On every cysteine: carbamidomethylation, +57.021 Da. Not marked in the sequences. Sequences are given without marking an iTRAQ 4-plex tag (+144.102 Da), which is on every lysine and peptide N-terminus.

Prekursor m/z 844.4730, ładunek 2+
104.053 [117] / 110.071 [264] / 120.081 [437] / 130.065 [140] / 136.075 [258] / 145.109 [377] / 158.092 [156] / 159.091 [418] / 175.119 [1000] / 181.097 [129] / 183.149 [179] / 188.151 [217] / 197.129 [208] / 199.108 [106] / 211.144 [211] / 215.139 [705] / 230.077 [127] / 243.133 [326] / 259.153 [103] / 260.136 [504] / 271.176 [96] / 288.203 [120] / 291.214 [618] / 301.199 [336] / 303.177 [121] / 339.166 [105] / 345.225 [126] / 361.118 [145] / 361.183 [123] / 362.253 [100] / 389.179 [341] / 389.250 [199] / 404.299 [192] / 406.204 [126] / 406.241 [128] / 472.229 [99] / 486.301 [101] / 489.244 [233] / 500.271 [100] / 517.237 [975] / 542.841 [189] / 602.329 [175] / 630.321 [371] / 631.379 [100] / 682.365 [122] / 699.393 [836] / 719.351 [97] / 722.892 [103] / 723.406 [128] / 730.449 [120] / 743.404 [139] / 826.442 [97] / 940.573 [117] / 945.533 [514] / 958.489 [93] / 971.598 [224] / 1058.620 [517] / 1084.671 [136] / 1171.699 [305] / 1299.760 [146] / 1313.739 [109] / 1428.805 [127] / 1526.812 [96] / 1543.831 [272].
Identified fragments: 175.119 y1; 517.237 b3; 215.139 internal LT; 1058.620 y9; 945.533 y8; 260.136 b1; 145.109 tag ion; 630.321 b4; 389.179 b2; 243.133 internal LE; 1171.699 y10; 489.244 a3; 197.129 internal LT-H2O; 389.250 y3; 602.329 a4; 158.092 y1-NH3; 1299.760 y11; 743.404 b5; 1428.805 y12; 361.183 a2; 288.203 y2; 730.449 y6; 631.379 y5; 826.442 b6-H2O; 271.176 y2-NH3; 958.489 b7
First choice: DEQLLTNVLETLR (secure)
Precursor mass error: +2.4 ppm | Bond coverage: 10 of 12 | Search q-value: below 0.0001 | Species: Mus musculus | Neutral mass: 1686.931 Da | Order taken from the database: T6-N7, L9-E10

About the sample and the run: Taxonomy: Mus musculus. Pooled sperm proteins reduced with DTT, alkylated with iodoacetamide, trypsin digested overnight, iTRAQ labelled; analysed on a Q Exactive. Recorded for this sample: material: sperm; itraq mix: Cmtm4 knockout and wild type. For digestion, trypsin was used. The instrument in this experiment was Q Exactive.